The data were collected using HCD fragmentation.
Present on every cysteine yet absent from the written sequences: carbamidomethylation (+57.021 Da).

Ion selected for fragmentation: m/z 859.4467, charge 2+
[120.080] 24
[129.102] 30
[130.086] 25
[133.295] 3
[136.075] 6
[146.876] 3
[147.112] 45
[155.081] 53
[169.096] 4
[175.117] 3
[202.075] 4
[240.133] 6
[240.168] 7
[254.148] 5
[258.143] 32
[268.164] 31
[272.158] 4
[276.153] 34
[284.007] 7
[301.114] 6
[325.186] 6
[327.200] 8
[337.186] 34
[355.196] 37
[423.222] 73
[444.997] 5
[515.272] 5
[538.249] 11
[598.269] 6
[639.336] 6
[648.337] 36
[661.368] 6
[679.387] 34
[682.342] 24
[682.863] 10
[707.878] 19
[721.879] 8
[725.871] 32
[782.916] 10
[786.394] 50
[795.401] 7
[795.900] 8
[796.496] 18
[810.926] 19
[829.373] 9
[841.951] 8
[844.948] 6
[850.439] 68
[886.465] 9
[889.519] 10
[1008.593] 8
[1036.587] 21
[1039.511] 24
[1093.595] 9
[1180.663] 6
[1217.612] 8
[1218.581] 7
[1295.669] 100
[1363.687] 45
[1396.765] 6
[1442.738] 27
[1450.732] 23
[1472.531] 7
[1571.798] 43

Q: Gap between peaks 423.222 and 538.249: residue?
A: The gap is 115.027, which matches aspartate (D), residue mass 115.027.

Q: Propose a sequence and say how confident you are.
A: PGLSPARPLFGSDFEK 99%

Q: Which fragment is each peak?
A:
y1: 147.112
y2: 276.153
y3: 423.222
y4: 538.249
y7: 829.373
y9: 1039.511
y12: 1363.687
y12²⁺: 682.342
y13: 1450.732
y13²⁺: 725.871
y15²⁺: 810.926
b2: 155.081
b3: 268.164
b4: 355.196
b7: 679.387
b9: 889.519
b10: 1036.587
b11: 1093.595
b12: 1180.663
b13: 1295.669
b13²⁺: 648.337
b14: 1442.738
b14²⁺: 721.879
b15: 1571.798
b15²⁺: 786.394
y1-H2O: 129.102
y1-NH3: 130.086
y2-H2O: 258.143
b4-H2O: 337.186
b7-H2O: 661.368
b13-H2O²⁺: 639.336
a3: 240.168
a4: 327.200
a10: 1008.593
p-H2O²⁺: 850.439
internal PA: 169.096
F immonium: 120.080

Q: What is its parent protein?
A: Interferon regulatory factor 2-binding protein 1 (IRF2BP1, Q8IU81), residues 183 to 198.

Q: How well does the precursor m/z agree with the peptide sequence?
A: Against the calculated m/z of 859.4490, the error is -2.7 ppm.

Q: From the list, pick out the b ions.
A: b2, b3, b4, b7, b9, b10, b11, b12, b13, b14 and b15.